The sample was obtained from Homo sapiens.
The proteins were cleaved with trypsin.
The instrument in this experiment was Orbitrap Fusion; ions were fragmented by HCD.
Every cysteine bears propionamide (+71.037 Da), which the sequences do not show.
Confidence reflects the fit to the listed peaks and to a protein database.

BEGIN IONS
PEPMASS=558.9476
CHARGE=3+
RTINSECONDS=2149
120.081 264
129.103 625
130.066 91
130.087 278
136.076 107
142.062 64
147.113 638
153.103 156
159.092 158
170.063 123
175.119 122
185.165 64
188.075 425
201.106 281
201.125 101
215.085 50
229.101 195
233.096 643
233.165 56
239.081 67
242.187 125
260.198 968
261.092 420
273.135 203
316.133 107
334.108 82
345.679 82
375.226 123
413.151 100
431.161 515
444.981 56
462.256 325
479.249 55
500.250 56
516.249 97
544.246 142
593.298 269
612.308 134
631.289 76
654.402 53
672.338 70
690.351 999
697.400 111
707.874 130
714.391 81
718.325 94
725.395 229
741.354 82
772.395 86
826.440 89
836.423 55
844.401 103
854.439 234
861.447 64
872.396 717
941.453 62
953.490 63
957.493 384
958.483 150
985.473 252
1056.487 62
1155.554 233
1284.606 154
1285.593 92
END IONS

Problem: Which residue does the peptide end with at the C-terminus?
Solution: That is lysine (K).

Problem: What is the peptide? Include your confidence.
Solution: {"MEVDRSPGLPMSDLK": 0.99}

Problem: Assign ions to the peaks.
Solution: 129.103: y1-H2O, 130.087: y1-NH3, 147.113: y1, 201.106: int PM-CO, 229.101: int PM, 233.096: a2, 242.187: y2-H2O, 260.198: y2, 261.092: b2, 316.133: int PMS, 334.108: int MSD, 345.679: y6^2+, 375.226: y3, 431.161: int PMSD, 462.256: y4, 500.250: int EVDR, 544.246: int PMSDL, 593.298: y5, 631.289: b5, 672.338: y6-H2O, 690.351: y6, 707.874: y13^2+, 718.325: b6, 772.395: y14^2+, 844.401: a8, 872.396: b8, 985.473: b9

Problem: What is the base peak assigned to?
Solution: The peak at m/z 690.351 belongs to y6, i.e. the last 6 residues (PMSDLK), charge 1+.

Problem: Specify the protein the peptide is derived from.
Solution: Myosin phosphatase Rho-interacting protein (MPRIP, Q6WCQ1), residues 614 to 628.